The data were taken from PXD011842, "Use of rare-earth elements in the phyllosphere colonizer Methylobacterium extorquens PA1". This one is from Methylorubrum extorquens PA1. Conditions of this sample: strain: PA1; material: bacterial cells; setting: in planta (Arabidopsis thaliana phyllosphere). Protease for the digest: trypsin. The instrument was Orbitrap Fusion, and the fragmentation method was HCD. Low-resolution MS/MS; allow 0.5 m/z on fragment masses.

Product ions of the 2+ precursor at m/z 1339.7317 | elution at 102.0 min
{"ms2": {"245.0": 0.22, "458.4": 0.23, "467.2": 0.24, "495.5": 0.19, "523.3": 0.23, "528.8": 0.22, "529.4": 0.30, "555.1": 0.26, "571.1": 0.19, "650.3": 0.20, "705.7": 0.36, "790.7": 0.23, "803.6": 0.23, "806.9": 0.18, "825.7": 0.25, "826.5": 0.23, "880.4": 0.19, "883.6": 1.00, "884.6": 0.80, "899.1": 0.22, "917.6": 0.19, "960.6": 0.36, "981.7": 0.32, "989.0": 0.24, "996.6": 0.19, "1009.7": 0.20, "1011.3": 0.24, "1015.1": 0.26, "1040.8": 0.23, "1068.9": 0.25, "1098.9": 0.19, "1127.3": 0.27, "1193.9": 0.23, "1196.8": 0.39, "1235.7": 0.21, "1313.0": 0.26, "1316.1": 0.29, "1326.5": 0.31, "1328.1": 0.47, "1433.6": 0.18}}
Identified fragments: 458.4 [y4] | 529.4 [y5 +A] | 883.6 [y9] | 996.6 [y10 +I] | 1196.8 [y12 +VT] | 960.6 [b10]
Peptide matches:
1) SVDAEAAQGMPGVVGIVTIPTGVAVIAR (90%)
Precursor mass error: +0.6 ppm
Bonds covered: 6 of 27
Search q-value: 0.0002